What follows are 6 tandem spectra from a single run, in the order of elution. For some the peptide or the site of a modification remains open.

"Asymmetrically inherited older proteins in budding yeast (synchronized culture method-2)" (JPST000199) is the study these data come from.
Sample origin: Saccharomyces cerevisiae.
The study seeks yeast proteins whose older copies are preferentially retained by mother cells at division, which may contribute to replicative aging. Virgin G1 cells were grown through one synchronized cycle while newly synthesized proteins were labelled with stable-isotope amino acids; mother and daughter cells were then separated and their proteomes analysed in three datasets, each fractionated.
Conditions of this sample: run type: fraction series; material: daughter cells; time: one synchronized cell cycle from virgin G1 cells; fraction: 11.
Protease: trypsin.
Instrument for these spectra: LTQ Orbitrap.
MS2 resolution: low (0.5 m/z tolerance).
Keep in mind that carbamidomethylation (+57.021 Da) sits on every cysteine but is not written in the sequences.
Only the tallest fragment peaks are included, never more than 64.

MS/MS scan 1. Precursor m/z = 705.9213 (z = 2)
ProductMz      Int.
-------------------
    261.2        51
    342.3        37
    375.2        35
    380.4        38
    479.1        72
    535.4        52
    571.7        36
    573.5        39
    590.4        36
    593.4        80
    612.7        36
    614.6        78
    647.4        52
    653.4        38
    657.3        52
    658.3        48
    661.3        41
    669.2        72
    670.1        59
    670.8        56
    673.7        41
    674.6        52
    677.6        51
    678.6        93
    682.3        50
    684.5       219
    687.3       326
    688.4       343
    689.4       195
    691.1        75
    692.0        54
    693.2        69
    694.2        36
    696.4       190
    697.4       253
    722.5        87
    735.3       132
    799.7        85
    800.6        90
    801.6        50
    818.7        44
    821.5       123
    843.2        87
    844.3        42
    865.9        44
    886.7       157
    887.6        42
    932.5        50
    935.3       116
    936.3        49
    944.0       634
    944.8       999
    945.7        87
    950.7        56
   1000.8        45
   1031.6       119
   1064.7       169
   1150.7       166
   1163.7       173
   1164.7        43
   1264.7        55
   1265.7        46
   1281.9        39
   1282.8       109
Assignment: K(+6)LVNEVENVLNK(+6)
Probability: 0.99
Competing matches: nothing close
Peak identities: y_3 at 380.4, b_5 at 590.4, y_5 at 593.4, y_6 at 722.5, b_7-H2O at 800.6, b_7 at 818.7, y_7 at 821.5, y_8 at 950.7, b_9 at 1031.6, y_9 at 1064.7, y_10 at 1163.7, y_10 M+1 at 1164.7

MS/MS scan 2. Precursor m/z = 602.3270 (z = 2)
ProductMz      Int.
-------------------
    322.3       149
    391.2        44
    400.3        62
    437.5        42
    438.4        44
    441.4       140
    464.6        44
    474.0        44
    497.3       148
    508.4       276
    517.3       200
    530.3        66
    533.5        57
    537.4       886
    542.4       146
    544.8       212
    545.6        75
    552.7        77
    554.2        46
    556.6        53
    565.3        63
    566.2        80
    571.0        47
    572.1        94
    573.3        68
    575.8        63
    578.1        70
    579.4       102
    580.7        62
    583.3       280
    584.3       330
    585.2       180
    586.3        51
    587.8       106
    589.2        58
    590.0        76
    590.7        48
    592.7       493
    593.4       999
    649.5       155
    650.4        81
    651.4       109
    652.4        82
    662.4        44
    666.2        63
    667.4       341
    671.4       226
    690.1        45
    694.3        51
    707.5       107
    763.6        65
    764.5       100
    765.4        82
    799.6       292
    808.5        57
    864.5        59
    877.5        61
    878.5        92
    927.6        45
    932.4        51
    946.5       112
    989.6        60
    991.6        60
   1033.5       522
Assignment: VASFQETLFR(+6)
Probability: 0.99
Competing matches: nothing close
Peak identities: y_6++ at 400.3, y_3 at 441.4, y_8++ at 517.3, b_5 at 533.5, y_4 at 542.4, parent-H2O++ at 593.4, b_6 at 662.4, y_5 at 671.4, b_7 at 763.6, y_6 at 799.6, y_7 at 946.5, y_8 at 1033.5

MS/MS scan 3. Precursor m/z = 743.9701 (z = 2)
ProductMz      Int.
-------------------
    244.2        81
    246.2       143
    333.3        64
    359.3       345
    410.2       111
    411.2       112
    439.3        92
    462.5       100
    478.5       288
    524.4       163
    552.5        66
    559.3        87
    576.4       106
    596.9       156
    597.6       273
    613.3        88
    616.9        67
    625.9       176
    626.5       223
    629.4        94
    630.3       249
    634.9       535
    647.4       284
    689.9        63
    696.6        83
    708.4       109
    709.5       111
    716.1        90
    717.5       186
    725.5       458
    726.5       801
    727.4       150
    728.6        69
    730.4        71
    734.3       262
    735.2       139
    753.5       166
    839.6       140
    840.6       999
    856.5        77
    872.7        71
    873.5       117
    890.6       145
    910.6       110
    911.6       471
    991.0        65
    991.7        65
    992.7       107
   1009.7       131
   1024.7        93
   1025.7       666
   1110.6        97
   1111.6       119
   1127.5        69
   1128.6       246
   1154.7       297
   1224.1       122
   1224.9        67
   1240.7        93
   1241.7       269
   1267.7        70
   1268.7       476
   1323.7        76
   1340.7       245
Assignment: no reliable match

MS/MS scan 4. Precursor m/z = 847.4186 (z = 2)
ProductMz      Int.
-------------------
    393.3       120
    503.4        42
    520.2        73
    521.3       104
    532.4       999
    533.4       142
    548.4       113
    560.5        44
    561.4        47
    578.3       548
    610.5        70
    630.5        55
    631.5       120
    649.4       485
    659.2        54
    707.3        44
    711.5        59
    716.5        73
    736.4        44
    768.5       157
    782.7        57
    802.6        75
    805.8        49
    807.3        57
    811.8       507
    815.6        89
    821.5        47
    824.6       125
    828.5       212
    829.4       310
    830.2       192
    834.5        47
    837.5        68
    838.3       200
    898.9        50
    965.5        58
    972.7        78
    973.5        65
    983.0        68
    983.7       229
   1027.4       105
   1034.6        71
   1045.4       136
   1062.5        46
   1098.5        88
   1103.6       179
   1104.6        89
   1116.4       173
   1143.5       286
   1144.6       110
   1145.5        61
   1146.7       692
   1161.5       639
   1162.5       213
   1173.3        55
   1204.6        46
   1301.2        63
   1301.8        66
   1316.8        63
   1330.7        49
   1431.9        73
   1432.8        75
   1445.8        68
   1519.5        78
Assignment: VYDGIYQSLAGQMSR(+6)
Probability: 0.65
Competing matches: nothing close
Peak identities: b_5 at 548.4, y_11++ at 630.5, y_12++ at 659.2, b_6 at 711.5, y_13++ at 716.5, y_7 at 768.5, b_7-H2O at 821.5, y_8-H2O at 837.5, y_9-H2O at 965.5, y_9 at 983.7, y_10 at 1146.7, y_12 at 1316.8, y_13 at 1431.9, y_13 M+1 at 1432.8

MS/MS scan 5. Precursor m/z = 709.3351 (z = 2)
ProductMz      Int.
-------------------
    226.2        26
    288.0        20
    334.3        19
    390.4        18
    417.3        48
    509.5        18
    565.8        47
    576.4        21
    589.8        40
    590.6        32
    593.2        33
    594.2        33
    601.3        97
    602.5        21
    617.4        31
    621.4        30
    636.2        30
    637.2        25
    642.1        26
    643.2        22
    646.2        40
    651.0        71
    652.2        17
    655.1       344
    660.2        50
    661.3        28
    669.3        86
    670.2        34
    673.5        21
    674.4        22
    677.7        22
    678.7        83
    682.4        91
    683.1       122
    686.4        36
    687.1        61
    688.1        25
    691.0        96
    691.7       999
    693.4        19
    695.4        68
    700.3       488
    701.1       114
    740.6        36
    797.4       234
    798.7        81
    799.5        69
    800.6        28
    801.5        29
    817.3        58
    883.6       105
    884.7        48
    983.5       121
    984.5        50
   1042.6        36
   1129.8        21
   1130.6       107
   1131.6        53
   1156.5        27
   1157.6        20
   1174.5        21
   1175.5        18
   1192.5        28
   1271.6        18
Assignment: WTFWGACLQDK(+6)
Probability: 0.99
Competing matches: nothing close
Peak identities: b_2 at 288.0, b_3-H2O at 417.3, y_4 at 509.5, a_4 at 593.2, b_4 at 621.4, y_5 at 669.3, y_5 M+1 at 670.2, parent-H2O++ at 700.3, y_6 at 740.6, y_7 at 797.4, y_8 at 983.5, y_8 M+1 at 984.5, y_9 at 1130.6, y_9 M+1 at 1131.6

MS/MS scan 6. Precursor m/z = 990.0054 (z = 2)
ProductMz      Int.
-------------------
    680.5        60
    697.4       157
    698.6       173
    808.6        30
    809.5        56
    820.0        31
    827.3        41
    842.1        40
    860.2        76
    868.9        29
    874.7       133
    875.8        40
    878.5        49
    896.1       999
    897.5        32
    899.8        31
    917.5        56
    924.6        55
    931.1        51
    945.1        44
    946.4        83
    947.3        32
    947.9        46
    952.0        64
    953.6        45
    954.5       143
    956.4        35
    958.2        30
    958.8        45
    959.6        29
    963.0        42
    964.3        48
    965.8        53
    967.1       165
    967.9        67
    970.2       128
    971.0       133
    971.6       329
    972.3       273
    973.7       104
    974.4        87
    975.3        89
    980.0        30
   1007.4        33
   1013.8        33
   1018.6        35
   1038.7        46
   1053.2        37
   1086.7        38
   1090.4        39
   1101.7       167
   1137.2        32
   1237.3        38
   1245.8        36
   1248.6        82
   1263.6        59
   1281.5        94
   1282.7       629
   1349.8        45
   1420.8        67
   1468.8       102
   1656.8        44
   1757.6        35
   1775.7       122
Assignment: ISTEGAATFFGAQPMFLGK(+6)
Probability: 0.90
Competing matches: nothing close
Peak identities: y_6-H2O at 680.5, y_6 at 698.6, y_7-H2O at 808.6, y_7-NH3 at 809.5, b_9 at 878.5, y_8 at 897.5, y_9 at 954.5, b_10-H2O at 1007.4, y_10 at 1101.7, y_11 at 1248.6, b_13-H2O at 1263.6, b_13 at 1281.5, y_12 at 1349.8, y_13 at 1420.8, b_16 at 1656.8